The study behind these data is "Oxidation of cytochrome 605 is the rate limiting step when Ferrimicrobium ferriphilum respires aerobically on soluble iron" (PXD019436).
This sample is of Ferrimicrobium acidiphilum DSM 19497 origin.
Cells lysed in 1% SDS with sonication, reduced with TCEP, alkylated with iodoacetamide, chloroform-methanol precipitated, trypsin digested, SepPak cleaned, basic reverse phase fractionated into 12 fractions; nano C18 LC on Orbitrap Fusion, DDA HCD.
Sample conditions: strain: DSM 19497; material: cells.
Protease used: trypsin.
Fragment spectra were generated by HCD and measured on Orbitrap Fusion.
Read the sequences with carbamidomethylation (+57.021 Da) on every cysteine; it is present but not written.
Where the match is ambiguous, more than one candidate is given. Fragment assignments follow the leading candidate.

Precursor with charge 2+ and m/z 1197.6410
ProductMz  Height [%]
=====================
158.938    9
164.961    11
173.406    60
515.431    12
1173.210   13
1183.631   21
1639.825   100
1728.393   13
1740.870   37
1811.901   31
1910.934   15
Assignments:
* 1183.631 = y11
* 1639.825 = y15
* 1740.870 = y16
* 1811.901 = y17
* 1910.934 = y18
Best match: SVALLVATPEETPIEEALDLAGR
Assignment confidence: tentative, 60%